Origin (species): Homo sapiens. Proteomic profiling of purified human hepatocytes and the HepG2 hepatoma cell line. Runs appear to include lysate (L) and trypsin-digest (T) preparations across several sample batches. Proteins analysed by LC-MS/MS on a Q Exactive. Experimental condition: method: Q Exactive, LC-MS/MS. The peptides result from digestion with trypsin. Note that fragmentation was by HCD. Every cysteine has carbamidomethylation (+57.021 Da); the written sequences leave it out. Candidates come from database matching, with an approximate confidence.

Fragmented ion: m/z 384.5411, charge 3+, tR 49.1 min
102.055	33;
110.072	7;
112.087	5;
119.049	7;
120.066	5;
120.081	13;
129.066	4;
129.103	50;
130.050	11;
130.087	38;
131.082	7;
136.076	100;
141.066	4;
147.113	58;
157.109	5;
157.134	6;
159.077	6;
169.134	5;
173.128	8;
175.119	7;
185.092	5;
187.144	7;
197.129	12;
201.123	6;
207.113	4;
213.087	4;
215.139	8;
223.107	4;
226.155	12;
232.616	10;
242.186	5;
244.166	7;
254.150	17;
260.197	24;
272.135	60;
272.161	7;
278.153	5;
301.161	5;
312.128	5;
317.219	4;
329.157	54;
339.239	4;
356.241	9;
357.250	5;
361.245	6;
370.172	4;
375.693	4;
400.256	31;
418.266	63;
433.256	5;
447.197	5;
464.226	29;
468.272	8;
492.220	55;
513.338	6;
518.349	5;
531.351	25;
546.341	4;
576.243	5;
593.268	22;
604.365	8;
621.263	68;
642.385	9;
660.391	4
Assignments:
- 147.11: y_1 +K
- 260.20: y_2 +I
- 361.25: y_3 +T
- 418.27: y_4 +G
- 531.35: y_5 +I
- 660.39: y_6 +E
- 272.14: b_2 +RN[+0.9840]
- 329.16: b_3 +G
- 492.22: b_4 +Y
- 621.26: b_5 +E
- 129.10: y_1-H2O
- 130.09: y_1-NH3
- 242.19: y_2-H2O
- 400.26: y_4-H2O
- 201.12: y_4-NH3 2+
- 513.34: y_5-H2O
- 642.39: y_6-H2O
- 312.13: b_3-NH3
- 301.16: a_3
- 464.23: a_4
- 593.27: a_5
- 131.08: internal GT-CO
- 141.07: internal GT-H2O
- 159.08: internal GT
- 187.14: internal TI-CO
- 197.13: internal TI-H2O
- 215.14: internal TI
- 254.15: internal IGT-H2O
- 272.16: internal IGT
- 102.06: immonium E
- 112.09: immonium R-NH3
- 136.08: immonium Y
Best match: RN[+0.9840]GYEIGTIK
Assignment confidence: 99%
Formula: C50H82N14O17 | Mass error: +2.8 ppm | Order not fixed by the main ion series: R1-N2